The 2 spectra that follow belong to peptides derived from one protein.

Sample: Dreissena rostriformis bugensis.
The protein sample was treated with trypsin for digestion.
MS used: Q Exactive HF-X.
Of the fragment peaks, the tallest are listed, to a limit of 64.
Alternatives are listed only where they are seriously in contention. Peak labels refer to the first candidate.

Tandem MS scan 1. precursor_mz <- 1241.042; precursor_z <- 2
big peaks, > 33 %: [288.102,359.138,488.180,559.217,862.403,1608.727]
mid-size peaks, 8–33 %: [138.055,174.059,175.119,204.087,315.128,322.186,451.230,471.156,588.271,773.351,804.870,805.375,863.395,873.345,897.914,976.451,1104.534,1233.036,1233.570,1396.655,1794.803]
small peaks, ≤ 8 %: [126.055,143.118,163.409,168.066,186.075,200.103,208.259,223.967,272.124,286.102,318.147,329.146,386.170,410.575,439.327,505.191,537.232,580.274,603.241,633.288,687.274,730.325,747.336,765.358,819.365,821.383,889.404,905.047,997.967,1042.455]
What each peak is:
y1 +R 175.119
y2 +F 322.186
y3 +E 451.230
y4 +E 580.274
y6 +NA 765.358
y7 +P 862.403
y8 +N 976.451
y9 +K 1104.534
y10 +E 1233.570
y11 +Y 1396.655
y13 +PD 1608.727
y13^2 804.870
y14 +W 1794.803
y14^2 897.914
b1 +[+42.0106]-M 174.059
b2 +N 288.102
b3 +A 359.138
b4 +E 488.180
b5 +A 559.217
b6 +Q 687.274
b7 +W 873.345
y5-18 633.288
y6-18 747.336
y14-17^2 889.404
b4-17 471.156
int(AQ) 200.103
int(AEA) 272.124
int(NAE) 315.128
int(EAQ) 329.146
int(PDYE) 505.191
y13^2 isotope 805.375
Suggested sequence: [+42.0106]-MNAEAQWPDYEKNPNAEEFR
Probability correct: 0.99

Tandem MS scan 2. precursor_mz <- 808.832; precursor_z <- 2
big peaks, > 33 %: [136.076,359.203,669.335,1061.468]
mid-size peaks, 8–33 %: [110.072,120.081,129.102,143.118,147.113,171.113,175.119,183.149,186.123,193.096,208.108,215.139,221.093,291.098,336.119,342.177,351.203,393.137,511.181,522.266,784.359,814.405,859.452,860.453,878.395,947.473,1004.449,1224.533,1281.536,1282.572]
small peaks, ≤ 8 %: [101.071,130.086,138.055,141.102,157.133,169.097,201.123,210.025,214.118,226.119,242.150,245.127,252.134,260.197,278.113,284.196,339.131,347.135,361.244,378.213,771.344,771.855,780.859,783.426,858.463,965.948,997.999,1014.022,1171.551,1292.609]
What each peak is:
y1 +R 175.119
y3 +PS 359.203
y4 +Y 522.266
y5 +F 669.335
y6 +D 784.359
y8 +GY 1004.449
y9 +G 1061.468
y10 +Y 1224.533
b3 +GDY 336.119
b4 +G 393.137
y2-17 245.127
y3-17 342.177
int(YG-28) 193.096
int(YG) 221.093
int(GYG) 278.113
imm F 120.081
imm Y 136.076
Suggested sequence: GDYGYGGYDFYPSR
Probability correct: 0.99

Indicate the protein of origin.
RRM domain-containing protein (DPMN_128758, A0A9D4H026, Dreissena polymorpha).

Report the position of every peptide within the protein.
MNAEAQWPDYEKNPNAEEFR (1-20), GDYGYGGYDFYPSR (249-262).

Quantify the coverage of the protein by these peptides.
Residues covered: 34; residues in the protein: 279; coverage: 12%.